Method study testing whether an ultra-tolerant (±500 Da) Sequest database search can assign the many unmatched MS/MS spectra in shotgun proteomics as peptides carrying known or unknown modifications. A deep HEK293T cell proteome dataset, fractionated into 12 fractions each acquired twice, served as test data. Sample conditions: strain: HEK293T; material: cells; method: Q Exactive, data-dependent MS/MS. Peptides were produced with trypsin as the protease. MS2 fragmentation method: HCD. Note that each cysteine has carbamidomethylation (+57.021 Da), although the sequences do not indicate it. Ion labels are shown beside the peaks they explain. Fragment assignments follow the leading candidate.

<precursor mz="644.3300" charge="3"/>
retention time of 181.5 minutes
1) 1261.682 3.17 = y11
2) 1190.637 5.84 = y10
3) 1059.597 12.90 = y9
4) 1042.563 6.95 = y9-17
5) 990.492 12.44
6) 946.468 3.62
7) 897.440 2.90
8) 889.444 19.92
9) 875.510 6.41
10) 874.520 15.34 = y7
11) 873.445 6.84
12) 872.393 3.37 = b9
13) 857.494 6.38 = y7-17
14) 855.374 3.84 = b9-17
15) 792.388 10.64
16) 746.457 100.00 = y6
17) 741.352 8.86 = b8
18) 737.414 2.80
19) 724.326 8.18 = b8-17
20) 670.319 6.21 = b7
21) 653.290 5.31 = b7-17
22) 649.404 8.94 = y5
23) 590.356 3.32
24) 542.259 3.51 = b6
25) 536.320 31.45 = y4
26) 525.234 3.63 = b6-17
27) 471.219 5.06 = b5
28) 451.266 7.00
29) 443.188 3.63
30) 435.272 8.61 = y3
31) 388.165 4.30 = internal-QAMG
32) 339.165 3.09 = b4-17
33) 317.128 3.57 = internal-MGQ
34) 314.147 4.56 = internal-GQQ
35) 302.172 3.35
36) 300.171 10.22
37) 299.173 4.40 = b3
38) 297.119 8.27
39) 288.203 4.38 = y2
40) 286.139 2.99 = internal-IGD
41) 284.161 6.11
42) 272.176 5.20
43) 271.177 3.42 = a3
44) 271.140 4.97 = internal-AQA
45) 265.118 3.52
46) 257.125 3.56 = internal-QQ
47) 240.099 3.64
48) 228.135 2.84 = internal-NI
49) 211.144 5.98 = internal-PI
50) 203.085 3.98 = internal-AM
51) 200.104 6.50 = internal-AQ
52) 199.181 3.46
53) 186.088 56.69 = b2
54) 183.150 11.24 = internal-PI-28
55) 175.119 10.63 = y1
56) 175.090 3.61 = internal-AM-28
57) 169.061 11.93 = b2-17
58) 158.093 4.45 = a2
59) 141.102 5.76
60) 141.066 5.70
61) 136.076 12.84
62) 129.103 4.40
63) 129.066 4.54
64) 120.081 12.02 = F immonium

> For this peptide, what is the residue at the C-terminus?
It is arginine (R).

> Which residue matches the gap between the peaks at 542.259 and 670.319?
The gap is 128.060, which matches glutamine (Q), residue mass 128.059.

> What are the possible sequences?
ANIGDAQAMGQQPITFLR
Certainty: 0.99

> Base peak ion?
Identity of m/z 746.457: y6 - the last 6 residues (PITFLR), charge 1+.